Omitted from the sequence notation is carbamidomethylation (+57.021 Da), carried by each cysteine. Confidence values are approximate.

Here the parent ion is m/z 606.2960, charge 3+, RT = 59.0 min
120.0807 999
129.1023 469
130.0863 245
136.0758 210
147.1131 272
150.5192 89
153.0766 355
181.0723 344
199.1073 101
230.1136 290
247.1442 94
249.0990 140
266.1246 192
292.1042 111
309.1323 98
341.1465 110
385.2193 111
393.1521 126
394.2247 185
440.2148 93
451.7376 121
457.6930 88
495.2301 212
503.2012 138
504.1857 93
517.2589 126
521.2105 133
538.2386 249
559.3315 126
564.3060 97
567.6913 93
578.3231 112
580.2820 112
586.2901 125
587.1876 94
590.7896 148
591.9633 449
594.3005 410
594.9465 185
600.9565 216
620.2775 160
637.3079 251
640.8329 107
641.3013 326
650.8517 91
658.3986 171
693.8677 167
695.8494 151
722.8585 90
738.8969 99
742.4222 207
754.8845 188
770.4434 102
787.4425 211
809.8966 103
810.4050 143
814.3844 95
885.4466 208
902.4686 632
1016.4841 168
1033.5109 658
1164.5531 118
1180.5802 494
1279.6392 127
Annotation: 147.1131 y1 +K | 559.3315 y4 +RQQ | 658.3986 y5 +V | 787.4425 y6 +E | 394.2247 y6^2+ | 902.4686 y7 +D | 451.7376 y7^2+ | 1033.5109 y8 +M | 517.2589 y8^2+ | 1180.5802 y9 +F | 590.7896 y9^2+ | 1279.6392 y10 +V | 754.8845 y12^2+ +TQ | 181.0723 b1 +[Carbamyl]-H | 309.1323 b2 +Q | 538.2386 b4 +TQ | 637.3079 b5 +V | 129.1023 y1-18 | 130.0863 y1-17 | 385.2193 y6-18^2+ | 885.4466 y7-17 | 1016.4841 y8-17 | 695.8494 y11-17^2+ | 809.8966 y13-18^2+ | 292.1042 b2-17 | 393.1521 b3-17 | 521.2105 b4-17 | 620.2775 b5-17 | 153.0766 a1 | 230.1136 int QT | 247.1442 int VF | 120.0807 Imm-F | 810.4050 y13-18^2+ 13C
Candidate peptides:
1. [Carbamyl]-HQTQVFMDEVRQQK [very likely]
Mods: carbamylation on the N-terminus; Formula: C76H121N25O25S; Intensity explained: 63%; Backbone bonds with an ion: 10 of 13; Species: Trichoplusia ni; Precursor neutral mass: 1815.866 Da; Order taken from the database: T3-Q4, R11-Q13

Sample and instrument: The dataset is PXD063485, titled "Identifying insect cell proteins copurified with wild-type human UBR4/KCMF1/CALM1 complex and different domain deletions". Taxon: Trichoplusia ni. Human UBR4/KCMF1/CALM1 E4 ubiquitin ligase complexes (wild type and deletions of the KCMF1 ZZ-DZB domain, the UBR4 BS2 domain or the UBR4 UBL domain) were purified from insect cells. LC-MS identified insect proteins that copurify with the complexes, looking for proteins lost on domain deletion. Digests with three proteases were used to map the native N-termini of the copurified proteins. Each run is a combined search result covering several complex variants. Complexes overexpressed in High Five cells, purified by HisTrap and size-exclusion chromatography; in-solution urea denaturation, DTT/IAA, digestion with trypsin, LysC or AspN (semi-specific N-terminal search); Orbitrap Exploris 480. The sample: strain: High Five cells; material: purified recombinant human UBR4/KCMF1/CALM1 complex with copurified insect proteins; extract: HisTrap affinity and size-exclusion purification. Enzyme: trypsin. How were the spectra acquired? On Orbitrap Exploris 480, using HCD.